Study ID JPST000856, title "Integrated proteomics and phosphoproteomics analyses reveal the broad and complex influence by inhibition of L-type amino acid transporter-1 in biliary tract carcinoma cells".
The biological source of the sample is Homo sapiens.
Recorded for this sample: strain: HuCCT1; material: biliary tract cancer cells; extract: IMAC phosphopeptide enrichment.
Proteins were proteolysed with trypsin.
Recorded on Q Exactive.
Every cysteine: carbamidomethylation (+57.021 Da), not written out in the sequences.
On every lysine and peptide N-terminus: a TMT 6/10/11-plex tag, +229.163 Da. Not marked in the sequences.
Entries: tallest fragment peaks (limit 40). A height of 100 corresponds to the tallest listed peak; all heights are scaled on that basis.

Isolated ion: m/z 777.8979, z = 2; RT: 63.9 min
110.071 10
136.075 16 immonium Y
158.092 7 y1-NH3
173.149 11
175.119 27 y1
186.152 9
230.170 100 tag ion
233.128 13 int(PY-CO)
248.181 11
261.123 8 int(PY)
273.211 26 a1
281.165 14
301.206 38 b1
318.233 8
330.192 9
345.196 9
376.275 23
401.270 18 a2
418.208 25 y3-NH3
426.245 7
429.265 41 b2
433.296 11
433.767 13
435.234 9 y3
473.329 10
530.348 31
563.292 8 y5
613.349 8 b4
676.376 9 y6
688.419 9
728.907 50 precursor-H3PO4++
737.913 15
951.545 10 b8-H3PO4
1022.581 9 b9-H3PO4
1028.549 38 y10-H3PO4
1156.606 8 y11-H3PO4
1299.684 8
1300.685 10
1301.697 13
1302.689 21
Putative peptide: AQPSVS[Phospho]LGAPYR
ID confidence: 95%
Not ruled out: nothing close
Modifications: phosphorylation on S6; Elemental formula: C63[13C]4H109N17[15N]O22P; Calculated mass: 1553.7806 Da; Error: +0.4 ppm; Bonds covered: 7 of 11; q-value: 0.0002; Observed mass: 1553.781 Da; Order taken from the database: P3-S4, V5-S6, G8-A9, P10-Y11